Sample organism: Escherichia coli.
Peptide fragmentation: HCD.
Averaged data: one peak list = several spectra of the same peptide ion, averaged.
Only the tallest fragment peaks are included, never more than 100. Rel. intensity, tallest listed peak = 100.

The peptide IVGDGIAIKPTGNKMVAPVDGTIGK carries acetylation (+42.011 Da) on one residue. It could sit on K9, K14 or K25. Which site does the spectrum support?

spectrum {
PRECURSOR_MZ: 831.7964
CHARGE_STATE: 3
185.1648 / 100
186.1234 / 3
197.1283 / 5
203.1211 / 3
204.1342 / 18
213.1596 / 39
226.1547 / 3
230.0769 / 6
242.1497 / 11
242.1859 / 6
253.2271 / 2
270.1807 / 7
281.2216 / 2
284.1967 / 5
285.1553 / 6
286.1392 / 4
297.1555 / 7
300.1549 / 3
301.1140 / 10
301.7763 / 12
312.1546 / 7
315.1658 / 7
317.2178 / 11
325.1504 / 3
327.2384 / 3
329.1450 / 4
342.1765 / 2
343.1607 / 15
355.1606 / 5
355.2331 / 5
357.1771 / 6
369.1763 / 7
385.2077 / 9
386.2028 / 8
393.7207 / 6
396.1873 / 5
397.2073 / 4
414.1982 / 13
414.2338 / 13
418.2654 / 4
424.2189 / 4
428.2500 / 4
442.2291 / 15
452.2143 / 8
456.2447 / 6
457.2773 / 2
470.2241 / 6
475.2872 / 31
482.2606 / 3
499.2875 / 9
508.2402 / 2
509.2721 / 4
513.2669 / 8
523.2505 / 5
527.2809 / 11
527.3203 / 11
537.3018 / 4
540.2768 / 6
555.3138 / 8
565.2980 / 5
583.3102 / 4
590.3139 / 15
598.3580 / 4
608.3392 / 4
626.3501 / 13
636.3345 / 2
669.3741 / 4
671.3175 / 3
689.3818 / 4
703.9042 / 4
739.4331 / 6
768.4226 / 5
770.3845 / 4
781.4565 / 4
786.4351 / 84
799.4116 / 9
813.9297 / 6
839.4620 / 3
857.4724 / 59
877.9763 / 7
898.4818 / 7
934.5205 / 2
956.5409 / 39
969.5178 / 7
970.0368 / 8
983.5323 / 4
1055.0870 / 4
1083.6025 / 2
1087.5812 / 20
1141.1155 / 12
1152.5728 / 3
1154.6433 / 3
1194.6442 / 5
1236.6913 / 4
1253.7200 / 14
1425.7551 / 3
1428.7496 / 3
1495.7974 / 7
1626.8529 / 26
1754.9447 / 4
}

The modified residue is K14: IVGDGIAIKPTGNK[Acetyl]MVAPVDGTIGK. Ion(s) y16++ at 813.9297, b13 at 1236.6913 and y16 at 1626.8529: match for K14, no match for K9. Placement on K14 fits y8 at 786.4351, y9 at 857.4724 and y10 at 956.5409; placement on K25 does not.

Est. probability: 99%
Ion assignments: a2 (185.16), y8 (786.44), y9 (857.47), b2 (213.16), y10 (956.54), y5 (475.29), y16 (1626.85), y11 (1087.58), y2 (204.13), y6 (590.31), b5 (442.23), GDGI internal (343.16), b7 (626.35), a5 (414.23), y23++ (1141.12), GIA internal (242.15), a6 (527.32), y3 (317.22), b4 (385.21), y19++ (970.04), b6 (555.31), y17++ (877.98), PVDG internal (369.18), b3 (270.18), PVD internal (312.15), PVDGT internal (470.22), DGIA internal (357.18), PTGNK[Acetyl] internal (540.28), y16++ (813.93), y8++ (393.72), b8 (739.43), NK[Acetyl] internal (285.16), a3 (242.19), GDG internal (230.08), y8-H2O (768.42), GIAI internal (355.23), PV internal (197.13), b7-H2O (608.34), PVDGTI internal (583.31), VGDG internal (329.15), b13 (1236.69), y21++ (1055.09), DGI internal (286.14), b5-H2O (424.22), a7 (598.36), y4 (418.27), b14++ (703.90), y17 (1754.94), b6-H2O (537.30), y7 (689.38), KP internal (226.15), PTGNK[Acetyl]M internal (671.32), y2-H2O (186.12), y9-H2O (839.46), y14 (1428.75), GNK[Acetyl] internal (342.18), y5-H2O (457.28), y18++ (934.52)